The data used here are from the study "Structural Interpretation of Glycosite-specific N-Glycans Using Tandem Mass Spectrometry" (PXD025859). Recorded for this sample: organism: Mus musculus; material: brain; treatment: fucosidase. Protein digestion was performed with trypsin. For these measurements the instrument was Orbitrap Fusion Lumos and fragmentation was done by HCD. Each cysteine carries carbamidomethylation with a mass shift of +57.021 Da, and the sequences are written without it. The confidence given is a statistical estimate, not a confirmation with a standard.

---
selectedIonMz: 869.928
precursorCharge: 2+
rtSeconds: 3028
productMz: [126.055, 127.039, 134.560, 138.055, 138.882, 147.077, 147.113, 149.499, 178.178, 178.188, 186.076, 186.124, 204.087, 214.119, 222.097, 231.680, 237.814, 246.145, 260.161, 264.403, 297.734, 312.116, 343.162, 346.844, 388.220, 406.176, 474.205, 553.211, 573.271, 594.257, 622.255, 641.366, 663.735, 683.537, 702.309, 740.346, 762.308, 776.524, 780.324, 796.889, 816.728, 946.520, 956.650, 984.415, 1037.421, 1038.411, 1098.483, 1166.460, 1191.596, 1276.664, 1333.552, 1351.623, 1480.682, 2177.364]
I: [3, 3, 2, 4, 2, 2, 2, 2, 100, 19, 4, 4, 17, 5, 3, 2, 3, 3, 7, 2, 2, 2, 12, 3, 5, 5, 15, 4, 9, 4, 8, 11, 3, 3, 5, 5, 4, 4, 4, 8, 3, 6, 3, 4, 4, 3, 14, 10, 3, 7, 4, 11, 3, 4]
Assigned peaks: 147.077: y1, 260.161: y2, 388.220: y3, 641.366: y6, 740.346: b14²⁺, 796.889: b15²⁺, 1098.483: b10, 1276.664: y12, 1351.623: b13
Candidates:
1. FEGEPATHTQPGVQLQ	85%
Modifications: none | Share of listed intensity explained: 18% | Backbone bonds with an ion: 5 of 15 | Termini: one end was not made by the enzyme